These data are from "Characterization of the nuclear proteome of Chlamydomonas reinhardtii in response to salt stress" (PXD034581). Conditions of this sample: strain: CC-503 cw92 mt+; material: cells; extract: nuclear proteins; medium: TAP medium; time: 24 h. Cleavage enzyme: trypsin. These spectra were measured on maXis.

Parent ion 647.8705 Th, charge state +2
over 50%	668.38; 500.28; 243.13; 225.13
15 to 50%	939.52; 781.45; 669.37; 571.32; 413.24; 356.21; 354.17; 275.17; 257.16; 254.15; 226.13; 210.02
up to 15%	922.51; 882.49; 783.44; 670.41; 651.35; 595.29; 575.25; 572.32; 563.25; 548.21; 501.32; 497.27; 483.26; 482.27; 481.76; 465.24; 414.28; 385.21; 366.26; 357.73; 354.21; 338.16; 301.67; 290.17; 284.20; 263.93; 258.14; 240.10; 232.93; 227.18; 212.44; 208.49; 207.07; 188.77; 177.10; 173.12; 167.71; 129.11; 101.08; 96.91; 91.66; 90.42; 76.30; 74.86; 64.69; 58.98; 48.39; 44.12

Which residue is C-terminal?
It is lysine (K).

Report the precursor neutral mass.
From (m/z − 1.00728) × 2 we get 1293.726 Da.

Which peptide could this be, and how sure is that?
1. [+42.0106]-SLLGTLPAPQQK | 99%

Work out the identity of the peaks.
275.17 (y_2+); 500.28 (y_4+); 571.32 (y_5+); 668.38 (y_6+); 781.45 (y_7+); 882.49 (y_8+); 939.52 (y_9+); 243.13 (b_2+); 356.21 (b_3+); 413.24 (b_4+); 257.16 (y_2-H2O+); 258.14 (y_2-NH3+); 482.27 (y_4-H2O+); 483.26 (y_4-NH3+); 651.35 (y_6-NH3+); 922.51 (y_9-NH3+); 225.13 (b_2-H2O+); 284.20 (int LLG); 354.17 (int PQQ)

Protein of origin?
SKI-interacting protein SKIP SNW domain-containing protein (CHLRE_01g051100v5, A0A2K3E831), residues 2 to 13.

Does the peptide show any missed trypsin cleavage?
The peptide contains none.

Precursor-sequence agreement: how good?
By calculation the m/z is 647.8719, which means an error of -2.2 ppm.